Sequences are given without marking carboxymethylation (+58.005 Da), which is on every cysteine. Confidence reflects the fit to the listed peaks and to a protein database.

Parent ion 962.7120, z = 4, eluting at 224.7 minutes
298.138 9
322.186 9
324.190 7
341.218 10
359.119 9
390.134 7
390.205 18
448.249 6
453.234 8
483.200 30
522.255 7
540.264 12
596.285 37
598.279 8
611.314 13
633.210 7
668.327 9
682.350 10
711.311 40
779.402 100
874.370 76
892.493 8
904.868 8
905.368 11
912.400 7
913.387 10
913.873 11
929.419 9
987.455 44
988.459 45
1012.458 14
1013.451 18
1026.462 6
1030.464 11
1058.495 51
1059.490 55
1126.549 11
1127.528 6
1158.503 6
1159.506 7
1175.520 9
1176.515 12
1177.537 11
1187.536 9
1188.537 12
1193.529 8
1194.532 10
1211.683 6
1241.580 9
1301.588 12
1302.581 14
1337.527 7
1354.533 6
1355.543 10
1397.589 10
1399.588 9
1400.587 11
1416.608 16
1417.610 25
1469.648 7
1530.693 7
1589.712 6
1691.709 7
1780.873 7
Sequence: ELLDSLPMDAYTHGCILHPELTVDSM[Oxidation]IPAYATTR
ID confidence: low
Observed mass: 3846.819 Da
Interpreted peaks: y(7) 779.402, y(7)(2+) 390.205, y(5) 611.314, b(5)-H2O 540.264, y(10) 1126.549, y(6) 682.350, y(11) 1241.580, y(8) 892.493, b(4)-H2O 453.234, y(16) 1780.873, y(4) 448.249

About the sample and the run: The study's record names Callithrix jacchus and Mus musculus. Digestion of the proteins employed trypsin. Acquisition details: instrument Q Exactive HF-X, fragmentation HCD.